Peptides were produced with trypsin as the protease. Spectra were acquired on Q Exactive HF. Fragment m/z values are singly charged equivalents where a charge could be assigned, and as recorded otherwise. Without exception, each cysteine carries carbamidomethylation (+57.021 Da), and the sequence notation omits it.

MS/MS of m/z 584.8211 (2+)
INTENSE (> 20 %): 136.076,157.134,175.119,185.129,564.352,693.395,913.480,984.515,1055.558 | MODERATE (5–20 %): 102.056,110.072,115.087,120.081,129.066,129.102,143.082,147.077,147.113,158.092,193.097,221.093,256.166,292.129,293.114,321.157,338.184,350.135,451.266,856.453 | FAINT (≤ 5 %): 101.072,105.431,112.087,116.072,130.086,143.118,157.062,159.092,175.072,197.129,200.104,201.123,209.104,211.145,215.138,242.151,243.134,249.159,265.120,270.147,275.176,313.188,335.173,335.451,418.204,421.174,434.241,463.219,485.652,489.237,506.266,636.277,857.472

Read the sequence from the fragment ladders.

For precursor m/z 584.8211 and charge 2+: neutral mass 1167.628 Da.

y-ion series, C-terminus onward, starting at 19.018 (water plus a proton):
y1 175.119: +156.101 = R
y2 338.184: +163.065 = Y
y3 451.266: +113.082 = L/I
y4 564.352: +113.086 = L/I
y5 693.395: +129.043 = E
y6 856.453: +163.058 = Y
y7 913.480: +57.027 = G
y8 984.515: +71.035 = A
y9 1055.558: +71.043 = A
From the last y ion to the intact peptide (MH+): 113.08 = L/I

b ladder, starting at 1.007 for a proton, read from the N-terminus:
b2 185.129: +184.122 = possibly A + L/I (order not shown)
b3 256.166: +71.037 = A
b4 313.188: +57.022 = G

Calculated mass 1167.629 Da; matched peptide LAAGYELLYR. The steps do not tell L from I, so the letters chosen there are not shown by the ladders.

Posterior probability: 99%
Peak annotations:
a2 157.134
b2 185.129
y8 984.515
Imm-Y 136.076
y7 913.480
y9 1055.558
y1 175.119
y5 693.395
y4 564.352
y2 338.184
int(GY-CO) 193.097
y3 451.266
y6 856.453
int(AG) 129.066
Imm-E 102.056
y2-NH3 321.157
int(AA-CO) 115.087
int(AA) 143.082
int(YE) 293.114
int(GY) 221.093
int(GYE) 350.135
int(AGY) 292.129
y1-NH3 158.092
b3 256.166
int(AGYE) 421.174
int(AG-CO) 101.072
b4 313.188
int(AAG) 200.104
int(EL) 243.134
Imm-R-NH3 112.087
int(GYEL) 463.219
y3-NH3 434.241
int(EL-CO) 215.138
int(YE-CO) 265.120